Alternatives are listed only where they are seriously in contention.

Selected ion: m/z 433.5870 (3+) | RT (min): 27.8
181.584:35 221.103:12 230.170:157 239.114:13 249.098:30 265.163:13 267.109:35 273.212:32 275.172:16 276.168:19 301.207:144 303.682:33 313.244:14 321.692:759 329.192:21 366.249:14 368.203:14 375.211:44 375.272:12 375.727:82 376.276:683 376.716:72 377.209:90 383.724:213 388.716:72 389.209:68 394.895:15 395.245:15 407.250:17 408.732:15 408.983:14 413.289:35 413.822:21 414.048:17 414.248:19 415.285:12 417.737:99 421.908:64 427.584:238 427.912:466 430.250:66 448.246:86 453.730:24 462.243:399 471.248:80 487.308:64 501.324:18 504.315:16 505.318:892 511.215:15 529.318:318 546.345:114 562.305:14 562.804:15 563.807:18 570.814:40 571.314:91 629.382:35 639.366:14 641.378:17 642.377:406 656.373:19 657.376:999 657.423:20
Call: [+229.1629]-AEVQHEK[+229.1629]
Confidence in the match: 99%
Formula: C51[13C]8H97N13[15N]2O17
Mass error: -0.3 ppm
Source protein: Mitochondrial acidic protein MAM33, putative (PF3D7_1434800, Q8ILB6)
Position in protein: 75-81
Organism: Plasmodium falciparum
Precursor neutral mass: 1297.739 Da
Order taken from the database: none
What each peak is: {"230.170": "intact tag", "239.114": "internal-HE-CO", "249.098": "internal-HE-H2O", "267.109": "internal-HE", "273.212": "a1+", "301.207": "b1+", "321.692": "y3++", "376.276": "y1+", "376.716": "y4-H2O++", "377.209": "y4-NH3++", "388.716": "b5-H2O++", "389.209": "b5-NH3++", "427.584": "parent-H2O+++", "427.912": "parent-NH3+++", "430.250": "b2+", "453.730": "b6-NH3++", "462.243": "b6++", "487.308": "y2-H2O+", "501.324": "a3+", "505.318": "y2+", "529.318": "b3+", "629.382": "a4+", "639.366": "b4-H2O+", "642.377": "y3+", "657.376": "b4+"}

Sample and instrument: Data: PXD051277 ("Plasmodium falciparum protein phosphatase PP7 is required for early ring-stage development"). The sample derives from Plasmodium falciparum 3D7. Experimental condition: strain: 3D7 DiCre PP7-HA:loxP; material: schizonts (saponin-lysed parasite pellet); medium: RPMI 1640 with Albumax II in human erythrocytes; extract: SMOAC phosphopeptide enrichment, basic reversed-phase fractionation; tmt channels: vehicle (DMSO) vs rapamycin-induced PP7 disruption, 5 each; fraction: fraction 4. Protein digestion was performed with trypsin. The measurements used Orbitrap Eclipse as the mass spectrometer and CID for fragmentation.